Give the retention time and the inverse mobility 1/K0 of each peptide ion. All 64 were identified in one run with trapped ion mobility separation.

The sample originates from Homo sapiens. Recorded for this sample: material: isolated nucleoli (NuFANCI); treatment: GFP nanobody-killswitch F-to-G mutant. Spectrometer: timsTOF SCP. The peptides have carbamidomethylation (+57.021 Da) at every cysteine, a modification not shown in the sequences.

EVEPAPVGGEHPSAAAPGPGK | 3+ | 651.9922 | 19.8 min | 0.922
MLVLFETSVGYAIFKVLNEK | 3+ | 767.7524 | 63.6 min | 1.038
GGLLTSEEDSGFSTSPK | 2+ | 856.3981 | 32.3 min | 1.103
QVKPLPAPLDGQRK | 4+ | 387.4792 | 21.3 min | 0.733
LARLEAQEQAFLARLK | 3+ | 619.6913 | 41.0 min | 0.901
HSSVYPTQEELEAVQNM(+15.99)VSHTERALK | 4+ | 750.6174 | 41.4 min | 0.983
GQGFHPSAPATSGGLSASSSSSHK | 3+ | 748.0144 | 19.6 min | 1.022
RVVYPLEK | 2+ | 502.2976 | 20.4 min | 0.857
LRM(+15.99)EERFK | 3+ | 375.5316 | 11.5 min | 0.664
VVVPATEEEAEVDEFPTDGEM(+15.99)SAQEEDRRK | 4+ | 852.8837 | 32.9 min | 1.001
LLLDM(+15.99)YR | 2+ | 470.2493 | 31.9 min | 0.818
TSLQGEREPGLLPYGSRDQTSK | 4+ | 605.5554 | 26.6 min | 0.896
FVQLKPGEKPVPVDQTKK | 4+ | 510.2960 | 21.8 min | 0.829
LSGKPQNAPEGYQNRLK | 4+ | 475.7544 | 16.3 min | 0.842
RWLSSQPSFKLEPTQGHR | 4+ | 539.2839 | 29.6 min | 0.818
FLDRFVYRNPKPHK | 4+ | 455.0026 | 23.3 min | 0.768
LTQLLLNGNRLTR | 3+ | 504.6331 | 37.1 min | 0.819
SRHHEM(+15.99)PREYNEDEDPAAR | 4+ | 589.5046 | 11.4 min | 0.844
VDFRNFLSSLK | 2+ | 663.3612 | 49.5 min | 1.000
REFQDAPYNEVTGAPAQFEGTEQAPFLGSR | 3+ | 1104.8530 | 43.2 min | 1.069
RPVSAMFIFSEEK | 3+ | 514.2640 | 40.6 min | 0.824
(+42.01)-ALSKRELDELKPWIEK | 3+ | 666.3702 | 42.7 min | 0.958
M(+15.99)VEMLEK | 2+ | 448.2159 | 19.6 min | 0.778
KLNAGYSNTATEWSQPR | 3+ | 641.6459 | 24.6 min | 0.887
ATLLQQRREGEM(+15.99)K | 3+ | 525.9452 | 12.9 min | 0.781
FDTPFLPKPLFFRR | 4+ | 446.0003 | 48.5 min | 0.786
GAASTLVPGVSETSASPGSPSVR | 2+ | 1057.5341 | 33.1 min | 1.160
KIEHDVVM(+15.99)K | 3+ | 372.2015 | 11.2 min | 0.693
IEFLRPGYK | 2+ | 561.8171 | 28.7 min | 0.864
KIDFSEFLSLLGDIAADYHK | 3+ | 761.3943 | 63.5 min | 1.033
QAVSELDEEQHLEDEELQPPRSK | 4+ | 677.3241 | 30.4 min | 0.908
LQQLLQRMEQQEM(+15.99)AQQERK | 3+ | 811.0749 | 30.4 min | 1.016
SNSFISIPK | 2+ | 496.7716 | 33.9 min | 0.813
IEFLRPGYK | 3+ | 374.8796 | 28.7 min | 0.712
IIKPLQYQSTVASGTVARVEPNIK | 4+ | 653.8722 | 36.8 min | 0.930
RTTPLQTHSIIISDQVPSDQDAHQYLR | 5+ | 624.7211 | 34.4 min | 0.917
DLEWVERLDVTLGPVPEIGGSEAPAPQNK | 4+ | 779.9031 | 57.7 min | 1.042
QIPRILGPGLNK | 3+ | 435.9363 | 32.4 min | 0.750
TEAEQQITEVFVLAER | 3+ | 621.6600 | 50.8 min | 0.872
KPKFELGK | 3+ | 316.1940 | 15.1 min | 0.671
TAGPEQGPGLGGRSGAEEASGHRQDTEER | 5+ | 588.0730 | 14.1 min | 0.840
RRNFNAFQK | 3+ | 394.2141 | 13.8 min | 0.732
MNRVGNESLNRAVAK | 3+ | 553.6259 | 15.9 min | 0.831
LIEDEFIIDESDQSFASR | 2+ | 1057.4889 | 46.0 min | 1.184
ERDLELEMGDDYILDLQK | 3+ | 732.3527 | 47.1 min | 0.917
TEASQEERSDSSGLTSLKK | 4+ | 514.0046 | 16.1 min | 0.802
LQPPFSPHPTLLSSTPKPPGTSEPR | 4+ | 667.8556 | 37.9 min | 0.996
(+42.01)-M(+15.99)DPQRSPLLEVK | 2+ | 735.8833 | 31.9 min | 1.014
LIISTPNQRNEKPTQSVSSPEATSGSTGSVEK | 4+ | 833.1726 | 24.9 min | 1.055
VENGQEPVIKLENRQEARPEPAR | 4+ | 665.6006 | 21.5 min | 0.904
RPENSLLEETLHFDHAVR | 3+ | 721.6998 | 38.6 min | 0.978
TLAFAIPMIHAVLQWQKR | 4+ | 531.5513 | 58.6 min | 0.831
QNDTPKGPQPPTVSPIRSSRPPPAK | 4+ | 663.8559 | 21.0 min | 0.967
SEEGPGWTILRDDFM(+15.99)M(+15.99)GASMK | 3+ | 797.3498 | 45.4 min | 0.930
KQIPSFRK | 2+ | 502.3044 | 13.4 min | 0.813
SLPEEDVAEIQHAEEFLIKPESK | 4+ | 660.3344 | 48.7 min | 0.892
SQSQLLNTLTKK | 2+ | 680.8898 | 27.9 min | 1.013
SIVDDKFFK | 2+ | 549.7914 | 31.9 min | 0.892
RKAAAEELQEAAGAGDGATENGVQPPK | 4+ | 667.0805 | 24.1 min | 0.972
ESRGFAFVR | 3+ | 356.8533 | 26.0 min | 0.711
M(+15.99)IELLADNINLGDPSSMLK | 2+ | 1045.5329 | 54.5 min | 1.177
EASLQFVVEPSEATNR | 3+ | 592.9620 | 38.5 min | 0.882
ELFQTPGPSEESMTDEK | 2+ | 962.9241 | 33.2 min | 1.130
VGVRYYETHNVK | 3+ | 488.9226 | 15.8 min | 0.769